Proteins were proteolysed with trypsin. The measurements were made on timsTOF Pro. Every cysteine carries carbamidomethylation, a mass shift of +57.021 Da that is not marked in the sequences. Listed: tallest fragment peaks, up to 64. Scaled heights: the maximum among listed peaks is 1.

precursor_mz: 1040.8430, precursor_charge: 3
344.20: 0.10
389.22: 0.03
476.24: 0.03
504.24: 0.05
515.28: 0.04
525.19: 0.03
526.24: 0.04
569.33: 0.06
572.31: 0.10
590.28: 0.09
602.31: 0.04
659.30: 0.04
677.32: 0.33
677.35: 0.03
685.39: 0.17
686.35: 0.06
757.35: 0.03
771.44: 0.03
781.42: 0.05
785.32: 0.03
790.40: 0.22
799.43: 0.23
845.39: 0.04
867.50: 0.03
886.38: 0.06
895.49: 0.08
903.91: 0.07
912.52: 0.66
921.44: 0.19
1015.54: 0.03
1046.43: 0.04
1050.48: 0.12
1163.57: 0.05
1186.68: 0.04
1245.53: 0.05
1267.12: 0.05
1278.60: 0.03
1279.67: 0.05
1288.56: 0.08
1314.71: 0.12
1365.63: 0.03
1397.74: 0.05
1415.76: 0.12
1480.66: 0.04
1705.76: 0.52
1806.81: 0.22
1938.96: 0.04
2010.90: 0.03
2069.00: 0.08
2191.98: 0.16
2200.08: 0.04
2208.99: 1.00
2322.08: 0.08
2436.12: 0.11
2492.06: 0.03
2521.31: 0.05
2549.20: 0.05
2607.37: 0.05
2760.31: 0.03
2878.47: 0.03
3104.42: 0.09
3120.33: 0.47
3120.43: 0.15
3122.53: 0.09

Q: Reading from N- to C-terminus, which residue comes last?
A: Arginine, R.

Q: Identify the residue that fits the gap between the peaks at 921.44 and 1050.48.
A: The two peaks differ by 129.04; this matches glutamate (E), residue mass 129.04.

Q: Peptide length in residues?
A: 28 residues long.

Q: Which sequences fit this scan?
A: MVILDINLPTGFTPENSDLEMLSNSVDR
Conf.: 0.99
Also possible: none in contention

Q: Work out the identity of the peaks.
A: 389.22 is y3+, 476.24 is y4+, 590.28 is y5+, 677.32 is y6+, 790.40 is y7+, 921.44 is y8+, 1050.48 is y9+, 1163.57 is y10+, 1278.60 is y11+, 1365.63 is y12+, 1705.76 is y15+, 1806.81 is y16+, 903.91 is y16++, 2010.90 is y18+, 2208.99 is y20+, 2322.08 is y21+, 2436.12 is y22+, 2549.20 is y23+, 344.20 is b3+, 572.31 is b5+, 685.39 is b6+, 799.43 is b7+, 912.52 is b8+, 1314.71 is b12+, 1415.76 is b13+, 2200.08 is b20+, 659.30 is y6-H2O+, 2191.98 is y20-NH3+, 2760.31 is y25-NH3+, 781.42 is b7-H2O+, 895.49 is b8-NH3+, 1397.74 is b13-H2O+, 771.44 is a7+, 504.24 is int(PTGFT)